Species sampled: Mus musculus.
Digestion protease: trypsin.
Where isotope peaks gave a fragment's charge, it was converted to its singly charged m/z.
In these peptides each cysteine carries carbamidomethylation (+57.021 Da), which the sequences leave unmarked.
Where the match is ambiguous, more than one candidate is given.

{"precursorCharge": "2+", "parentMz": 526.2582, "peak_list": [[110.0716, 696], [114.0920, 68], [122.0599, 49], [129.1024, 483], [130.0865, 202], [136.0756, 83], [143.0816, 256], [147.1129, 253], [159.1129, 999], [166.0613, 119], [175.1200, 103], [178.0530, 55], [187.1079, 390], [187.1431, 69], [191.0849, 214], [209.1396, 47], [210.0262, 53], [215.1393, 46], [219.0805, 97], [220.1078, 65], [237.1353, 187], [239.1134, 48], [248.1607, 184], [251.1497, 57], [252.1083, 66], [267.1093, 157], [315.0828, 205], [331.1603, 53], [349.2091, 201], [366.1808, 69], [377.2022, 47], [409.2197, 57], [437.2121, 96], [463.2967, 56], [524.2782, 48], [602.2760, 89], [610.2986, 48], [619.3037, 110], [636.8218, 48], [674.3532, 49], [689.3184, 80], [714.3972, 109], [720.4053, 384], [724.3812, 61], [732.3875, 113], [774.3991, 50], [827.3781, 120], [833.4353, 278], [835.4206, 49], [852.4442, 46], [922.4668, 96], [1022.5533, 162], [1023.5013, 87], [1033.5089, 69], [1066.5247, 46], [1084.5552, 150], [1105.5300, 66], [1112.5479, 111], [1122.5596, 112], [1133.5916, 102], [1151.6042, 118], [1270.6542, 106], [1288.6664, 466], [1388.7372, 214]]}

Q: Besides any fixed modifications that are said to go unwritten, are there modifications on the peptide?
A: None to report.

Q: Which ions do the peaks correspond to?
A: 147.11 -> y_1 +K, 619.30 -> y_5, 732.39 -> y_6 +L, 833.44 -> y_7 +T, 219.08 -> b_2 +SM, 129.10 -> y_1-H2O, 130.09 -> y_1-NH3, 602.28 -> y_5-NH3, 191.08 -> a_2

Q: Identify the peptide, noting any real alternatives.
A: SMTLQQESK [secure, 99%]

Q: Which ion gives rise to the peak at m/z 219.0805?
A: m/z 219.0805 is b_2: the first 2 residues (SM), charge 1+.

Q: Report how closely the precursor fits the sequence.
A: Expected m/z 526.2581; deviation +0.3 ppm.

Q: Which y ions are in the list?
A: y1, y5, y6 and y7.

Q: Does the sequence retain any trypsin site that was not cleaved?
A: No site was missed.